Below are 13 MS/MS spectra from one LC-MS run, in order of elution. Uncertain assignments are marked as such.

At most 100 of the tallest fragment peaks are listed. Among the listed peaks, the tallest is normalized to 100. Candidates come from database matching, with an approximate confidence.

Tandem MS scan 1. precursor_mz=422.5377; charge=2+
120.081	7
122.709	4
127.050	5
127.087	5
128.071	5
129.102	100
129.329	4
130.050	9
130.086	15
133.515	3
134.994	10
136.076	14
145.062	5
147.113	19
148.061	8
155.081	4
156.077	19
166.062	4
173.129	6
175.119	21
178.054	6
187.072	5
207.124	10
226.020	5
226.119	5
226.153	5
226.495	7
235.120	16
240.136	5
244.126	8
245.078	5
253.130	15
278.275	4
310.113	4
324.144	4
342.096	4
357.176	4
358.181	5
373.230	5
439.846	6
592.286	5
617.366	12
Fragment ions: no assignments
Possible sequences: none found

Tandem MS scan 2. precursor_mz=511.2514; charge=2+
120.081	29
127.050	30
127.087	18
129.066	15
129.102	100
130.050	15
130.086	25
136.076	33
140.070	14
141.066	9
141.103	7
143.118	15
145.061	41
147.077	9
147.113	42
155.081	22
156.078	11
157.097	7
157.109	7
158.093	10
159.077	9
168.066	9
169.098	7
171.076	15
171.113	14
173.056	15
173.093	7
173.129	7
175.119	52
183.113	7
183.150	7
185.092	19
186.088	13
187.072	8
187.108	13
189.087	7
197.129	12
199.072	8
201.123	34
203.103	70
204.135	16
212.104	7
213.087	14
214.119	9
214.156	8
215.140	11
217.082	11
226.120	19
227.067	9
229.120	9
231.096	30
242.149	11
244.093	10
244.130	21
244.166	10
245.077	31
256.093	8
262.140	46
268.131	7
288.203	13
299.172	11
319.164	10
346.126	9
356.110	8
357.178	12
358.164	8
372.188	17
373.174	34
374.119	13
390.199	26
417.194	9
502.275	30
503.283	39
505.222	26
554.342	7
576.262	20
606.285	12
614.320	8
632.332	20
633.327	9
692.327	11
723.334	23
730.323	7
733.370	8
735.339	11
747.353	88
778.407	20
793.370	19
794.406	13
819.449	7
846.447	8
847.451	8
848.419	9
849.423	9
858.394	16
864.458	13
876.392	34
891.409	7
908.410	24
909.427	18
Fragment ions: 129.102 (y1-H2O) | 147.113 (y1) | 120.081 (imm(F)) | 505.222 (y5) | 130.086 (y1-NH3) | 908.410 (y9) | 723.334 (y7) | 576.262 (y6) | 204.135 (y2) | 143.118 (a2) | 171.113 (b2) | 187.108 (y2-NH3) | 299.172 (b3) | 319.164 (y3) | 417.194 (y8-H2O^2)
Possible sequences:
#1 IGQFAGEDGK 98%
Intensity explained: 21%
Bonds covered: 8 of 9
Residues the ladder does not order: G6-E7

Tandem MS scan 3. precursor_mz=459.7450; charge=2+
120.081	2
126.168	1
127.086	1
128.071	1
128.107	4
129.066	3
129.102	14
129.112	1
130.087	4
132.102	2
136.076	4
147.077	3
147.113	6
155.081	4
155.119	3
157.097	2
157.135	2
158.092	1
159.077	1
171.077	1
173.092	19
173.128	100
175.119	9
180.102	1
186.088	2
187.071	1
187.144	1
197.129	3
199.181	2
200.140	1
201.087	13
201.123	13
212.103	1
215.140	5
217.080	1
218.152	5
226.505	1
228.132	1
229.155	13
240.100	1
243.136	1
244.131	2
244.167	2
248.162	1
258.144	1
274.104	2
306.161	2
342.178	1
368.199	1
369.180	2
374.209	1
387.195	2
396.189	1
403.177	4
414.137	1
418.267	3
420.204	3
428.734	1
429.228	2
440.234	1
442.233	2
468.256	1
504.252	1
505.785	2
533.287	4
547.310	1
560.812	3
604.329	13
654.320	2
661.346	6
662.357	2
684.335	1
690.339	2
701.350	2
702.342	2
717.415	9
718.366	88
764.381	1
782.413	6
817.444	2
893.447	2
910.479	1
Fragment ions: 173.128 (a2) | 718.366 (y7) | 129.102 (int. VG-CO) | 201.123 (b2) | 604.329 (y5) | 175.119 (y1) | 661.346 (y6) | 533.287 (y4) | 403.177 (y3-NH3) | 129.066 (int. GA) | 420.204 (y3) | 157.097 (int. VG) | 701.350 (y7-NH3) | 817.444 (y8) | 306.161 (y2) | 186.088 (int. GGA) | 368.199 (b5-H2O) | 258.144 (b3) | 158.092 (y1-NH3) | 129.112 (imm(R))
Possible sequences:
#1 TVGGAINMR 99%
Intensity explained: 61%
Bonds covered: 8 of 8
Residues the ladder does not order: none

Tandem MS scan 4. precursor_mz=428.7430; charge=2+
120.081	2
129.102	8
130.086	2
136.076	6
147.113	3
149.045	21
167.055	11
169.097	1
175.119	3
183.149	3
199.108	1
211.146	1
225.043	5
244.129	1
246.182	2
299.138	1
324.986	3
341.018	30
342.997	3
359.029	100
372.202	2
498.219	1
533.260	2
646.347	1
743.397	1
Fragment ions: 129.102 (y1-H2O) | 147.113 (y1) | 183.149 (a2) | 372.202 (y7^2) | 130.086 (y1-NH3) | 743.397 (y7) | 211.146 (b2) | 646.347 (y6)
Possible sequences:
#1 LPSTVDPK 55%
#2 something else 45%

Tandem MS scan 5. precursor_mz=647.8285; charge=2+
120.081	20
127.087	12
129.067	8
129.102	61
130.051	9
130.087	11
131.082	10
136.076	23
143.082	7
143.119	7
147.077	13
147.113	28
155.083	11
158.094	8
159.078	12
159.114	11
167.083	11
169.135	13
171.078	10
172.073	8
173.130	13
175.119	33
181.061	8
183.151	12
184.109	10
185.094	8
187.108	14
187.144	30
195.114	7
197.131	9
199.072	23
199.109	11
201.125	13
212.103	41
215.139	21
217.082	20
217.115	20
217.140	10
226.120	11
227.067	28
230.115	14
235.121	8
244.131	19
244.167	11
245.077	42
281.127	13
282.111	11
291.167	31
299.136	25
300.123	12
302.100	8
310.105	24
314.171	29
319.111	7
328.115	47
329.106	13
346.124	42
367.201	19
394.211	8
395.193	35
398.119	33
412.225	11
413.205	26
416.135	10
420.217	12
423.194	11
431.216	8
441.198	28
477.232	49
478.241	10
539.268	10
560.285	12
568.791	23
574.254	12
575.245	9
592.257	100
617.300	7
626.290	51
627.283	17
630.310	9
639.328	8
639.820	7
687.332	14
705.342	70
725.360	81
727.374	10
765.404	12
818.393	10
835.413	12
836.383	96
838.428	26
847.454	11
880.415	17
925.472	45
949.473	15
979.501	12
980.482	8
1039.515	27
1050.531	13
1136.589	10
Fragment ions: 725.360 (y6) | 626.290 (y5) | 925.472 (y8) | 175.119 (y1) | 1039.515 (y9) | 838.428 (y7) | 568.791 (y10^2) | 136.076 (imm(Y)) | 560.285 (y10-NH3^2) | 159.078 (b2) | 131.082 (a2) | 1136.589 (y10) | 539.268 (y4) | 158.094 (y1-NH3)
Possible sequences:
#1 GTPNSIVSSYNR 90%
Intensity explained: 19%
Bonds covered: 8 of 11
Residues the ladder does not order: G1-T2, S9-N11

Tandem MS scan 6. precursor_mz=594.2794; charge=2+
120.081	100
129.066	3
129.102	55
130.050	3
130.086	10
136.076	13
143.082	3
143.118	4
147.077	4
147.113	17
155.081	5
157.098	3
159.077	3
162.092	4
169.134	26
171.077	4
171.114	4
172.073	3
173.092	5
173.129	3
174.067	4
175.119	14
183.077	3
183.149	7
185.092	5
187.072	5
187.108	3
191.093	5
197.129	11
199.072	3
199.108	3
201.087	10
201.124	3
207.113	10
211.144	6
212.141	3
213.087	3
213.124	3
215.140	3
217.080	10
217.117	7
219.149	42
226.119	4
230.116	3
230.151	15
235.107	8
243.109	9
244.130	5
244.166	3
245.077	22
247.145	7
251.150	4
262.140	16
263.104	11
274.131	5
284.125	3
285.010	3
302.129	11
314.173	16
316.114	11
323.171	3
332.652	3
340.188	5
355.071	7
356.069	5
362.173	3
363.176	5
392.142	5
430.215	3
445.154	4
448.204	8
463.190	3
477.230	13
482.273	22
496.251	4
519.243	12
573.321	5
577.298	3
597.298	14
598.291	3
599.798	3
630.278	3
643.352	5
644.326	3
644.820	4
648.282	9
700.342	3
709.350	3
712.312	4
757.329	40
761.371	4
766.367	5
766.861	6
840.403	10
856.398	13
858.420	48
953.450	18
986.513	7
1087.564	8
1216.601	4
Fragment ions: 120.081 (imm(F)) | 757.329 (y6) | 953.450 (y8) | 175.119 (y1) | 597.298 (y5) | 856.398 (y7) | 136.076 (imm(Y)) | 477.230 (y8^2) | 207.113 (a2) | 235.107 (b2) | 496.251 (y4)
Possible sequences:
#1 FSPVC(cam)TASYR 90%
Intensity explained: 27%
Bonds covered: 6 of 9
Residues the ladder does not order: F1-S2, A7-Y9

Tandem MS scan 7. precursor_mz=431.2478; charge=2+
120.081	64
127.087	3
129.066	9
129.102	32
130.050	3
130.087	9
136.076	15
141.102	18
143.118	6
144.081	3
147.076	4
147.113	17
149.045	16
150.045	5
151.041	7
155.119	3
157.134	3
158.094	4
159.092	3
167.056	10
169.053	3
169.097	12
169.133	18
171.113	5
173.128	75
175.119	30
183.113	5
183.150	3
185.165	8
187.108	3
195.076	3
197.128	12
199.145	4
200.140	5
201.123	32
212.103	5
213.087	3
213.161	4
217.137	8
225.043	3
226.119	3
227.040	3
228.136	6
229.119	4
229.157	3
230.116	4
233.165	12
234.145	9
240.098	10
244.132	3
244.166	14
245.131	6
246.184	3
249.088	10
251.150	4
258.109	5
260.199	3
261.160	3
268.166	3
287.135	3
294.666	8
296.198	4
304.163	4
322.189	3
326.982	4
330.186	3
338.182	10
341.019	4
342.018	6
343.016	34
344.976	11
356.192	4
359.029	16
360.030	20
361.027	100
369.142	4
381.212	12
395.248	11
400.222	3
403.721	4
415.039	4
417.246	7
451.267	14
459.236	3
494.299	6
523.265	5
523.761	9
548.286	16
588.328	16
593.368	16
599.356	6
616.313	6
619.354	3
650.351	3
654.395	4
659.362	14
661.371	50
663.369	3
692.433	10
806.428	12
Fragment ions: 173.128 (a2) | 661.371 (y5) | 201.123 (b2) | 175.119 (y1) | 548.286 (y4) | 417.246 (y3) | 183.113 (b2-H2O) | 296.198 (b3-H2O) | 158.094 (y1-NH3) | 304.163 (y2) | 400.222 (y3-NH3) | 287.135 (y2-NH3)
Possible sequences:
#1 TVLMLER 85%
#2 something else 15%
Intensity explained: 22%
Bonds covered: 5 of 6
Residues the ladder does not order: T1-V2

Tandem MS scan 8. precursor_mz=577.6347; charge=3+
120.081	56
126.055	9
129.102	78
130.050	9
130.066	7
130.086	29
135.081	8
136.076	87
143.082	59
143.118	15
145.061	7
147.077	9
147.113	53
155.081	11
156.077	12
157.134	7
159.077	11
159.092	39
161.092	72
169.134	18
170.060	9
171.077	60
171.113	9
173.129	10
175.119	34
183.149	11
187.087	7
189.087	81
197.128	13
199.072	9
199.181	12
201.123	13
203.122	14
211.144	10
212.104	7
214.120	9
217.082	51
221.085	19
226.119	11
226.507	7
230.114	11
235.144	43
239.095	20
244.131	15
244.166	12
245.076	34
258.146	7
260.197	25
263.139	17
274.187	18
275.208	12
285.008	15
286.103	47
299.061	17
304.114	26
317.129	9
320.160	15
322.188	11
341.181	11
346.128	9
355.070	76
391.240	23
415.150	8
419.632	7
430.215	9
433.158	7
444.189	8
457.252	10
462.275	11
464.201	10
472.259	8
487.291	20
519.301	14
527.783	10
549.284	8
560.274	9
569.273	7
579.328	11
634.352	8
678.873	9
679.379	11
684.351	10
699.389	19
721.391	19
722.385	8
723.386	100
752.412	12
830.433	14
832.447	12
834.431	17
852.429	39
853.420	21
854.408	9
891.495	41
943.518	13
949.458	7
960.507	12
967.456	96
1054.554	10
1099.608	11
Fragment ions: 189.087 (a2) | 217.082 (b2) | 286.103 (b3-H2O) | 175.119 (y1) | 304.114 (b3) | 699.389 (y7) | 830.433 (y8) | 943.518 (y9) | 679.379 (y14^2+i) | 1099.608 (y11) | 457.252 (y4) | 199.072 (b2-H2O) | 678.873 (y14^2) | 472.259 (y9^2)
Possible sequences:
#1 SESAGSIGVLMGGKPGQR 95%
Intensity explained: 16%
Bonds covered: 9 of 17
Residues the ladder does not order: S1-E2, G5-I7, G8-V9, G12-K14, P15-Q17

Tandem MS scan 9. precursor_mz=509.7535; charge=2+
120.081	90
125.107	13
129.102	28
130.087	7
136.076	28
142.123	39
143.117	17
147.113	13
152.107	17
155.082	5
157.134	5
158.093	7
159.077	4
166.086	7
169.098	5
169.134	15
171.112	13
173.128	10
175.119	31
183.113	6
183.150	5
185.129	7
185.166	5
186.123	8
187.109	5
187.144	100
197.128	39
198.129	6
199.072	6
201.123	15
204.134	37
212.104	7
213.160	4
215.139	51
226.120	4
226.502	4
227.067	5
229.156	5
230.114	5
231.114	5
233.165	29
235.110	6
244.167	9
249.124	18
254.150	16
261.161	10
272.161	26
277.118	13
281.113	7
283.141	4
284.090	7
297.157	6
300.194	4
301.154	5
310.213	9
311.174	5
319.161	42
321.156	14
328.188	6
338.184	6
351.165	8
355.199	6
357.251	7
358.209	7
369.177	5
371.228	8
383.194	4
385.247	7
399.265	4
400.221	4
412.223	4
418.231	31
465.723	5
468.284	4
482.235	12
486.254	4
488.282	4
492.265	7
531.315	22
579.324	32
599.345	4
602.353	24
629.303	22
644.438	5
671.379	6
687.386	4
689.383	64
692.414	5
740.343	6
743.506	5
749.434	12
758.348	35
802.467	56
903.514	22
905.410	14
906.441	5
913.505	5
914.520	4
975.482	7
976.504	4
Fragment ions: 120.081 (imm(F)) | 758.348 (y6) | 175.119 (y1) | 233.165 (a2) | 136.076 (imm(Y)) | 629.303 (y5) | 905.410 (y7) | 321.156 (y2-NH3) | 482.235 (y4) | 261.161 (b2) | 158.093 (y1-NH3) | 338.184 (y2) | 740.343 (y6-H2O)
Possible sequences:
#1 LFEFGSYR 95%
Intensity explained: 21%
Bonds covered: 6 of 7
Residues the ladder does not order: G5-S6

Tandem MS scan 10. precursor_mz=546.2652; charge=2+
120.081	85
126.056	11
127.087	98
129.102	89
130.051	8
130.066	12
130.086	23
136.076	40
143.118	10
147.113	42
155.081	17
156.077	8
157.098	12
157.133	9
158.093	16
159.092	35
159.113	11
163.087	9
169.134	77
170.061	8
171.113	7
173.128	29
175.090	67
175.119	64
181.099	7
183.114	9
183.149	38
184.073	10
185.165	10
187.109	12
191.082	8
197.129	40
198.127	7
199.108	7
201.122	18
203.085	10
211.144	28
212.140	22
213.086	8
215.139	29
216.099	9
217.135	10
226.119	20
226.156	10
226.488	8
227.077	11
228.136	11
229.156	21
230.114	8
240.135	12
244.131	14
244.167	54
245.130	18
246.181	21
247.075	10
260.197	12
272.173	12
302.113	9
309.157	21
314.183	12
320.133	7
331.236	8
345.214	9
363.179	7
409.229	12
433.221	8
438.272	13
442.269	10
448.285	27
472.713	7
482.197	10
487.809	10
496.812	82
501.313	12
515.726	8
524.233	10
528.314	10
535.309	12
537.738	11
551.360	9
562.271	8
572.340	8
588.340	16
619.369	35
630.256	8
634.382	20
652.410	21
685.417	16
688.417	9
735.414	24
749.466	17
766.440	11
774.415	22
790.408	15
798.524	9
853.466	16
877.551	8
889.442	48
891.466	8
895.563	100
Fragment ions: 129.102 (y1-H2O) | 175.090 (a2) | 889.442 (y7) | 147.113 (y1) | 159.092 (imm(W)) | 130.086 (y1-NH3) | 774.415 (y6) | 588.340 (y5) | 260.197 (y2) | 203.085 (b2) | 442.269 (y4-NH3) | 331.236 (y3)
Possible sequences:
#1 AMDWEQALK 90%
Intensity explained: 19%
Bonds covered: 6 of 8
Residues the ladder does not order: A1-M2, E5-Q6

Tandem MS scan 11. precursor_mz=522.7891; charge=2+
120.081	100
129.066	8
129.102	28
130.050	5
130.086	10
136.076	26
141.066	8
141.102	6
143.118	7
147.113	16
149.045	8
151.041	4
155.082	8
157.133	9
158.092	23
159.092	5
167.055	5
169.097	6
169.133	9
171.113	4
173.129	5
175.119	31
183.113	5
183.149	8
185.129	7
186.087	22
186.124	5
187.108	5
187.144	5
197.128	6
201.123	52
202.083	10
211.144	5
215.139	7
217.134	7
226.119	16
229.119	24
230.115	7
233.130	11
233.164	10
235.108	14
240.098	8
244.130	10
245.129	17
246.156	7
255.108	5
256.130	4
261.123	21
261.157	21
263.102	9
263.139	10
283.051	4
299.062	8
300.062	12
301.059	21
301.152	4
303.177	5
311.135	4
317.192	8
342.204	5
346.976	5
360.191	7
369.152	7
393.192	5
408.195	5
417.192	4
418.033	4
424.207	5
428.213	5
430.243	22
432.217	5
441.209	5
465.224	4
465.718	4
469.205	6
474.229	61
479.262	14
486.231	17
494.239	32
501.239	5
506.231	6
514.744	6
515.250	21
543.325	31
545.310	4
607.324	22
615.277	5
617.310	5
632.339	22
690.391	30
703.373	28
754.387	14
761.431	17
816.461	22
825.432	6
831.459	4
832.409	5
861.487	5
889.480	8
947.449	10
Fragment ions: no assignments
Possible sequences: none found
Seems to contain ions of: NASNVEQAFLTM(ox)AR (3+), giving 175.119 (y1) | 186.087 (b2) | 246.156 (y2) | 393.192 (y3) | 486.231 (b5) | 494.239 (y4) | 607.324 (y5) | 615.277 (b6) | 754.387 (y6) | 825.432 (y7)

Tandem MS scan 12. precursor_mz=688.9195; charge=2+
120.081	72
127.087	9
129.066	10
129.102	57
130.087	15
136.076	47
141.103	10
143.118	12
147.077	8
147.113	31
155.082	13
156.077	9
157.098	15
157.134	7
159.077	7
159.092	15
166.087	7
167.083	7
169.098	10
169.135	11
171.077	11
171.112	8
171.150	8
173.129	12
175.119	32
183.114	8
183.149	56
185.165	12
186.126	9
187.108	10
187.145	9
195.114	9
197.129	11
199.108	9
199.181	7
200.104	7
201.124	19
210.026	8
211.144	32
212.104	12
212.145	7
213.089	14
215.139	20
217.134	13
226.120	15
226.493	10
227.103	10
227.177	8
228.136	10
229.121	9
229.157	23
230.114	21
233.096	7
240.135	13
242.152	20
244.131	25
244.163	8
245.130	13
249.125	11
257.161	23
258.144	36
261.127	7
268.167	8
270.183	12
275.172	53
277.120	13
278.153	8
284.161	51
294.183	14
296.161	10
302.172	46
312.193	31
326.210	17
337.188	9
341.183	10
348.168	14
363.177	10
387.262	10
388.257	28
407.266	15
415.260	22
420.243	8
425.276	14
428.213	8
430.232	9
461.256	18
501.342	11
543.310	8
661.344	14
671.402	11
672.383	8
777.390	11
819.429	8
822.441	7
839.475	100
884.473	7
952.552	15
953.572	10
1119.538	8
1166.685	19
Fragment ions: 839.475 (y8) | 183.149 (a2) | 211.144 (b2) | 175.119 (y1) | 312.193 (b3) | 230.114 (int. AAS) | 1166.685 (y11) | 407.266 (b4-H2O) | 952.552 (y9) | 294.183 (b3-H2O) | 425.276 (b4) | 212.104 (int. AAS-H2O) | 420.243 (y8^2) | 822.441 (y8-NH3)
Possible sequences:
#1 PITILPPLQAASR 60%
#2 something else 40%

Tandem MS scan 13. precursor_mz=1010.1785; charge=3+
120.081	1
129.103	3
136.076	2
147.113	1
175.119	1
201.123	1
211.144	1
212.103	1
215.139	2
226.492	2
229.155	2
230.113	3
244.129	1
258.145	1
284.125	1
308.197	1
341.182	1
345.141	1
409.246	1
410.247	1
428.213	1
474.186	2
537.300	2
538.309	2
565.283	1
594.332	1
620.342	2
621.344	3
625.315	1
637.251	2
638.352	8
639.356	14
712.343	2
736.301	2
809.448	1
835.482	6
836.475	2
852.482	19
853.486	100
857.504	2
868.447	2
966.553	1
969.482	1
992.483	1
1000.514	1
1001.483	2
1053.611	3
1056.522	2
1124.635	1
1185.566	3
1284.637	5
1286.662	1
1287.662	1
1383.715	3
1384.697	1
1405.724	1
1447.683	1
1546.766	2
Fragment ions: no assignments
Possible sequences: unassigned

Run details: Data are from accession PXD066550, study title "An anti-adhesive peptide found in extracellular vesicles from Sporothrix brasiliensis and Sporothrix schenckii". The sample derives from Sporothrix sp. Digestion protease: trypsin. MS instrument: Orbitrap Exploris 480 | fragmentation: HCD.